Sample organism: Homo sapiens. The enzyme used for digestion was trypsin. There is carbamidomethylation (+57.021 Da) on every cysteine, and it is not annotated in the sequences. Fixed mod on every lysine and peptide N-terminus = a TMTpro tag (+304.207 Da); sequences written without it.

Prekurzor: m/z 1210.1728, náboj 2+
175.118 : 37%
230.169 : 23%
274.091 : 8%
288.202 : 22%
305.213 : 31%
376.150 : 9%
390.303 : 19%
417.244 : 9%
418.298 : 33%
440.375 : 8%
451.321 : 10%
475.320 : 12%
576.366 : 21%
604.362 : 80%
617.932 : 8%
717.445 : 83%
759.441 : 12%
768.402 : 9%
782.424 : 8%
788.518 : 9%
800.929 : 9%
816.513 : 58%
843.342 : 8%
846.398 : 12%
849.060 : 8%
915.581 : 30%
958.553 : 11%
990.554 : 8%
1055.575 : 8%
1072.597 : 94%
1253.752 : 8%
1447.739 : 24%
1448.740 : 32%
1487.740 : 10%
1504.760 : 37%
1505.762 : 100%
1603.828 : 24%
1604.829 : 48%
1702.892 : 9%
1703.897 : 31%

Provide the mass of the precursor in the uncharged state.
By the relation M = (m/z − 1.00728) × 2, M is 2418.331 Da.

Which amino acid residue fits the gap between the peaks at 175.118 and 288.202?
Subtraction gives 113.084, which matches the residue mass of leucine or isoleucine (L/I) (113.084).

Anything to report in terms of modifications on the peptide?
None to report.

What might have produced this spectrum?
1) LGELVVGPYDNTVVLEELR [99%]

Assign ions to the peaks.
y9 1072.60 | b4 717.45 | b3 604.36 | b5 816.51 | y1 175.12 | y13 1504.76 | b1 418.30 | y12 iso1 1448.74 | intact tag 305.21 | b6 915.58 | y12 1447.74 | y14 1603.83 | y2 288.20 | a3 576.37 | a1 390.30 | b2 475.32 | y8 958.55 | y13-NH3 1487.74 | a5 788.52 | y3 417.24 | y15 1702.89 | internal PYD 376.15 | y9-NH3 1055.58

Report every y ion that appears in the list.
y1, y2, y3, y8, y9, y12, y13, y14 and y15.

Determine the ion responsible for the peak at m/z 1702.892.
The m/z 1702.892 peak is y15, meaning the last 15 residues (VVGPYDNTVVLEELR), charge 1+.

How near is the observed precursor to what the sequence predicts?
That is an error of -0.8 ppm, since the calculated m/z is 1210.1738.

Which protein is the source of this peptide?
Collagen alpha-1(XII) chain (COL12A1, Q99715), residues 1130 to 1148.